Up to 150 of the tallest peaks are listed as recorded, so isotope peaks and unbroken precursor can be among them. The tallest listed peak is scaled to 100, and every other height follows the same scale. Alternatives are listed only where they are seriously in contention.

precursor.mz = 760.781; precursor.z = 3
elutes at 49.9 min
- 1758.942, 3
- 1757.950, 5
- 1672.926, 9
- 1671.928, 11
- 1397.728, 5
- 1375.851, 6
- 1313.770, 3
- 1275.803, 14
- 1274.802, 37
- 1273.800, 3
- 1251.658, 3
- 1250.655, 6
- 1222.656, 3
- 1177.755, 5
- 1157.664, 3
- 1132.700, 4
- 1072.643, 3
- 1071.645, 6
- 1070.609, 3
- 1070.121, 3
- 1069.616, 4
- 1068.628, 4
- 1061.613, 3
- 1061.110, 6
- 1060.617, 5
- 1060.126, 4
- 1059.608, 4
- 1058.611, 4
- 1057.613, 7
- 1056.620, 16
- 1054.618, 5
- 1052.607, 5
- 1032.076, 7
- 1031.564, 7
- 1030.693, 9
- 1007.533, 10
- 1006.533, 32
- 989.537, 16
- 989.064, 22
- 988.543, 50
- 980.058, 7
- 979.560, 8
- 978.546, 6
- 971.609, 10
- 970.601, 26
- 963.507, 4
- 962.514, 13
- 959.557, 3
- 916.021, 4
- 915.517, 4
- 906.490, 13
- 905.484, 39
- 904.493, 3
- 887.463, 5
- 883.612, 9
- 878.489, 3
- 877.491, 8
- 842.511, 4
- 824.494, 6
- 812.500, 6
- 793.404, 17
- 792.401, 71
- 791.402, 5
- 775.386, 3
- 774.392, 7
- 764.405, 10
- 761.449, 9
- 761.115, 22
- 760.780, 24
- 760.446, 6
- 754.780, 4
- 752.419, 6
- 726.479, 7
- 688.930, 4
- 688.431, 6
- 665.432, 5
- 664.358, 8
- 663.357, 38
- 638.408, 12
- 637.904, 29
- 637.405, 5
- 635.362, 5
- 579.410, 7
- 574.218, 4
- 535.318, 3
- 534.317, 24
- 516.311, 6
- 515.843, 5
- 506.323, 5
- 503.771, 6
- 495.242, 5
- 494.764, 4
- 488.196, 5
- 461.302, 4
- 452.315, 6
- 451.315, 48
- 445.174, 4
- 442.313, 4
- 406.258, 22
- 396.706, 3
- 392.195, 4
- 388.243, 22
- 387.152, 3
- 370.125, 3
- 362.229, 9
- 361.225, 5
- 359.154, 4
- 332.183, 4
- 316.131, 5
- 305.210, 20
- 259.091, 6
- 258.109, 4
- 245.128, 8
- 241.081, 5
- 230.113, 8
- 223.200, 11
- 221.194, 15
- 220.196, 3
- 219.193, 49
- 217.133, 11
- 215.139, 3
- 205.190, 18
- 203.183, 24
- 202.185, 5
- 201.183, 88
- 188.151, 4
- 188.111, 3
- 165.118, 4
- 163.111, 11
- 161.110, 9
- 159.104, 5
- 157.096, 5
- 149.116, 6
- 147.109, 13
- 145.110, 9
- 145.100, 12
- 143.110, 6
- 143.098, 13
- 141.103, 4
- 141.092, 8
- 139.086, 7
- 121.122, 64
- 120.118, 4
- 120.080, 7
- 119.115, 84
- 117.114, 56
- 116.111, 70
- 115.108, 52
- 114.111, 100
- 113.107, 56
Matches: {"(itraq8)-TQEELTPFFK(itraq8)K(itraq8)": 0.99}
Modifications: an iTRAQ 8-plex tag on the N-terminus, an iTRAQ 8-plex tag on K10 and an iTRAQ 8-plex tag on K11
Molecular formula: C85[13C]21H170N23[15N]3O28
Calculated mass: 2279.3293 Da
Explained intensity: 60%
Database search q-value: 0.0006
From protein: Apolipoprotein A-II (APOA2, P81644)
Position in protein: 68-78
Taxon: Bos taurus
Order taken from the database: none
Explained peaks:
- y1, 451.315
- y2, 883.612
- y2(2+), 442.313
- y3, 1030.693
- y3(2+), 515.843
- y4, 1177.755
- y5, 1274.802
- y5(2+), 637.904
- y6, 1375.851
- y6(2+), 688.431
- b1, 406.258
- b2, 534.317
- b3, 663.357
- b4, 792.401
- b5, 905.484
- b6, 1006.533
- b8, 1250.655
- b9, 1397.728
- b10(2+), 915.517
- b2-H2O, 516.311
- b4-H2O, 774.392
- b4-NH3, 775.386
- b5-H2O, 887.463
- a2, 506.323
- a3, 635.362
- a4, 764.405
- a5, 877.491
- a8, 1222.656
- precursor-H2O(3+), 754.780
- precursor(3+), 760.780
- internal LT, 215.139
- internal PF-CO, 217.133
- internal QE-CO, 230.113
- internal EE-H2O, 241.081
- internal PF, 245.128
- internal QE, 258.109
- internal EE, 259.091
- internal QEE, 387.152
- internal PFF, 392.195
- internal PFFK(itraq8), 824.494
- cleaved tag, 305.210
- reporter ion, 113.107
- reporter ion, 114.111
- reporter ion, 115.108
- reporter ion, 116.111
- reporter ion, 117.114
- reporter ion, 119.115
- reporter ion, 120.118
- reporter ion, 121.122
- y1+i, 452.315
- b2+i, 535.318
- y5(2+)+i, 638.408
- b3+i, 664.358
- y6(2+)+i, 688.930
- precursor(3+)+i, 761.115
- precursor(3+)+2i, 761.449
- b4+i, 793.404
- a5+i, 878.489
- b5+i, 906.490
- b10(2+)+i, 916.021
- b6+i, 1007.533
- b8+i, 1251.658
- y5+i, 1275.803

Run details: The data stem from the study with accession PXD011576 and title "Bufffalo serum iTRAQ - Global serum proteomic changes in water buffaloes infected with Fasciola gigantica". Sample organism: Bos taurus. The study examines how infection with the liver fluke Fasciola gigantica changes the serum proteome of water buffaloes, in search of diagnostic biomarkers. Infected and mock-infected buffaloes were sampled at 3, 42 and 70 days post-infection, and pooled serum samples were compared by iTRAQ 8-plex labelling. Selected proteins were then validated by PRM. Sample details: material: serum; extract: abundant protein depletion (ProteoMiner), tryptic peptides. The peptides come from proteins digested with trypsin. Peptides were fragmented with HCD and the spectra were recorded on LTQ Orbitrap.